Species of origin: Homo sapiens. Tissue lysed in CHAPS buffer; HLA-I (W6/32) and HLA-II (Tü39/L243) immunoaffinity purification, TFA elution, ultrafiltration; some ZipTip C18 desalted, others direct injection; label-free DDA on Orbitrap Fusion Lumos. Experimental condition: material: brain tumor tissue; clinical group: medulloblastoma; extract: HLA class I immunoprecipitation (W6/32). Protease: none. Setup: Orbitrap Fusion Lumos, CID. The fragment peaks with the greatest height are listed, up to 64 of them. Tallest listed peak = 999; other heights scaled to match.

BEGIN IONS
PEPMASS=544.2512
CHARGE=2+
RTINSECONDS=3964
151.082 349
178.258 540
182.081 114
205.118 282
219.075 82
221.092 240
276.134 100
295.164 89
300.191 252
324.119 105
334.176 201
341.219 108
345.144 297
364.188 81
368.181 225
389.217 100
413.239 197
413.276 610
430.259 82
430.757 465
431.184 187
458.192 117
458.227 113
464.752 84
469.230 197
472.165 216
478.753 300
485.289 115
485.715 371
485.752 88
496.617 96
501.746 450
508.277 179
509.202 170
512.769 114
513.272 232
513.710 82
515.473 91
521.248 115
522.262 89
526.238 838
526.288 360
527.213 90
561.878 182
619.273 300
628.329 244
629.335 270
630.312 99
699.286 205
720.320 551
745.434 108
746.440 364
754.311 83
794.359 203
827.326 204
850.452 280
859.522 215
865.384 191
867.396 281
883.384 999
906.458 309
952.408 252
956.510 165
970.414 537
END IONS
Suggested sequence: FQIDDTYSV
Confidence in the match: confident
Mods: none | Calculated mass: 1086.4870 Da | Matched intensity: 26% | Taxon: Homo sapiens | Neutral mass: 1086.488 Da
Assignments:
- y2, 205.118
- b2, 276.134
- y3, 368.181
- b3, 389.217
- y4, 469.230
- b5, 619.273
- y6, 699.286
- b6, 720.320
- y7-H2O, 794.359
- b7, 883.384
- b8-H2O, 952.408
- b8, 970.414